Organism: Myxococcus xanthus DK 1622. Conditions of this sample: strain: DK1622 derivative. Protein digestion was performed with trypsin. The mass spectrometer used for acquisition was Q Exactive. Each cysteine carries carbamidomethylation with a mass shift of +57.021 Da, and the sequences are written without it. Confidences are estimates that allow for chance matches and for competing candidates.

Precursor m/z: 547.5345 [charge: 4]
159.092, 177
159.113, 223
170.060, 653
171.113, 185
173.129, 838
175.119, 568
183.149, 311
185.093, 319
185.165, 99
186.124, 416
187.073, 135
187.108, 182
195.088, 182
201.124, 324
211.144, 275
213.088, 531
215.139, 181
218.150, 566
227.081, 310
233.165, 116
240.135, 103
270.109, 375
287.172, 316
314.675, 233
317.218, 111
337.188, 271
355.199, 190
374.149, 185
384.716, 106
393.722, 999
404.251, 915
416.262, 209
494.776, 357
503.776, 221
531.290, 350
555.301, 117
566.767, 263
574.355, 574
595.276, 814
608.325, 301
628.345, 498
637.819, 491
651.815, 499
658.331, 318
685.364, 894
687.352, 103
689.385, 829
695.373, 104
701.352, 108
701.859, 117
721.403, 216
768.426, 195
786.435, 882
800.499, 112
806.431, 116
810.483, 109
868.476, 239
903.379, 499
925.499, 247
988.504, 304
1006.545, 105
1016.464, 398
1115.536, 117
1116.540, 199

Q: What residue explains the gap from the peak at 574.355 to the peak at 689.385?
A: The interval measures 115.030 and matches aspartate (D), residue mass 115.027.

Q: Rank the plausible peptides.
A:
1. TGKPFGFMHEGIVPDGISVAK	good, 90%

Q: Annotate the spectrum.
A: 159.11 (y3(2+)), 201.12 (y2-17), 218.15 (y2), 270.11 (int PDG), 287.17 (b3), 317.22 (y3), 384.72 (y8-18(2+)), 393.72 (y8(2+)), 404.25 (y4), 531.29 (b5), 566.77 (b10(2+)), 574.36 (y6), 595.28 (b11(2+)), 651.82 (b12(2+)), 689.39 (y7), 701.35 (b13(2+)), 701.86 (b13(2+)+i), 768.43 (y8-18), 786.44 (y8), 868.48 (y9-17)